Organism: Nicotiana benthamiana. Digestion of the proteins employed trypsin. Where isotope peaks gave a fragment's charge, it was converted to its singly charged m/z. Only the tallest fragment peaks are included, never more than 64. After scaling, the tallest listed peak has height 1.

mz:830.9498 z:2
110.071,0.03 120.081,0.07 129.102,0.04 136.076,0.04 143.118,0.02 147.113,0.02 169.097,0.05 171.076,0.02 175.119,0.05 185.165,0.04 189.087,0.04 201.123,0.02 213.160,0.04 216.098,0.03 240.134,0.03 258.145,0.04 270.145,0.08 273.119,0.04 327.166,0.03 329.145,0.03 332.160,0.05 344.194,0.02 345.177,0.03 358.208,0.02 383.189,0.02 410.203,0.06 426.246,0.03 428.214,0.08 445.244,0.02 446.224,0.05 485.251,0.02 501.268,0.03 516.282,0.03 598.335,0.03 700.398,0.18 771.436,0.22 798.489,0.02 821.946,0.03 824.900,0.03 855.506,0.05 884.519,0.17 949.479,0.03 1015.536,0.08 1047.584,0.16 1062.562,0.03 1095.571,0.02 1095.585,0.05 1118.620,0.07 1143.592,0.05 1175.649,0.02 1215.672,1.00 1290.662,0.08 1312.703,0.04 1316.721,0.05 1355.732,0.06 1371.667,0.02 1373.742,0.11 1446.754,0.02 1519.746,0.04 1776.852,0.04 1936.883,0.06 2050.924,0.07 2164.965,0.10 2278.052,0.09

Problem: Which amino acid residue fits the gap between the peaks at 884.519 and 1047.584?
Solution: The residue mass of tyrosine (Y) is 163.063, which matches the gap of 163.065.

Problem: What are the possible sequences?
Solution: {"STVGTPAYIAPEVLSR": 0.99}

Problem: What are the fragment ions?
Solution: [(136.08, "imm. Y"), (169.10, "int. PA"), (171.08, "b2-H2O+"), (175.12, "y1+"), (185.17, "int. VL-CO"), (189.09, "b2+"), (201.12, "int. TV"), (213.16, "int. VL"), (240.13, "int. TVG-H2O"), (258.15, "int. TVG"), (270.15, "b3-H2O+"), (327.17, "b4-H2O+"), (332.16, "int. PAY"), (345.18, "b4+"), (358.21, "y3-NH3+"), (428.21, "b5-H2O+"), (445.24, "int. PAYI"), (446.22, "b5+"), (516.28, "int. PAYIA"), (700.40, "y6+"), (771.44, "y7+"), (821.95, "precursor-H2O++"), (884.52, "y8+"), (1047.58, "y9+"), (1118.62, "y10+"), (1215.67, "y11+"), (1316.72, "y12+"), (1355.73, "y13-H2O+"), (1373.74, "y13+")]

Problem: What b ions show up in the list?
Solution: b2, b4 and b5.

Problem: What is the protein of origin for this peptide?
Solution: non-specific serine/threonine protein kinase (LOC104229721, A0A1U7WL64, Nicotiana sylvestris), residues 158 to 173 (shared; other genes: 18).

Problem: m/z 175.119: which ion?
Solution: m/z 175.119, ion y1+, the last residue (R), charge 1+.

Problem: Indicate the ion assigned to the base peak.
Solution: m/z 1215.672: y11+, the last 11 residues (PAYIAPEVLSR), charge 1+.